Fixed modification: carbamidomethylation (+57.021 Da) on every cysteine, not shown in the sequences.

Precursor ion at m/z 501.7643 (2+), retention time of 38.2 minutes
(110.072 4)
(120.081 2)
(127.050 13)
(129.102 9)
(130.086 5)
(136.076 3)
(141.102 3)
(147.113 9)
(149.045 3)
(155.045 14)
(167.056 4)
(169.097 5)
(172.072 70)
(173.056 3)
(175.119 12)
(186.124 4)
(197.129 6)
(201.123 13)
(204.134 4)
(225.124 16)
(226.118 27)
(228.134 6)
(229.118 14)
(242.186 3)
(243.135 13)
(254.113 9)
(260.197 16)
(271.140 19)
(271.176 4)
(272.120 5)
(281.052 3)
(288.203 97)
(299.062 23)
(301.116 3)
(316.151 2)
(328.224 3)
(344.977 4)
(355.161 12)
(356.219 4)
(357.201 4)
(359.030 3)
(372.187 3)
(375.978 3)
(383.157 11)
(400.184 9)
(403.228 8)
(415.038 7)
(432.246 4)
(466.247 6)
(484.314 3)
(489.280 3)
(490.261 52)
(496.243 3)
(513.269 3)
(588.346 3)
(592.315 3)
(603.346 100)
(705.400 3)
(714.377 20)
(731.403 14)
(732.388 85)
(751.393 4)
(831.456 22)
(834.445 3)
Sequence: GNVQ[Deamidated]ISDLR (confident)
Theoretical neutral mass: 1001.5142 Da
Backbone bonds with an ion: 7 of 8
Source protein: Tubulin epsilon chain (TUBE1, Q9UJT0)
Position in protein: 352-360
Precursor neutral mass: 1001.514 Da
Order not shown by the fragments: G1-N2
Annotated peaks: y1 at 175.119, y2 at 288.203, y3 at 403.228, y4 at 490.261, y5 at 603.346, y6 at 732.388, y7 at 831.456, b2 at 172.072, b3 at 271.140, b4 at 400.184, b5 at 513.269, y2-17 at 271.176, y6-18 at 714.377, b2-17 at 155.045, b3-17 at 254.113, b4-17 at 383.157, b5-17 at 496.243, a4 at 372.187, internal IS at 201.123, internal VQ[Deamidated] at 229.118, internal Q[Deamidated]I at 243.135, internal ISD at 316.151

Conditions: The sample analysed here came from Homo sapiens. Digest: trypsin. Fragmentation type: HCD.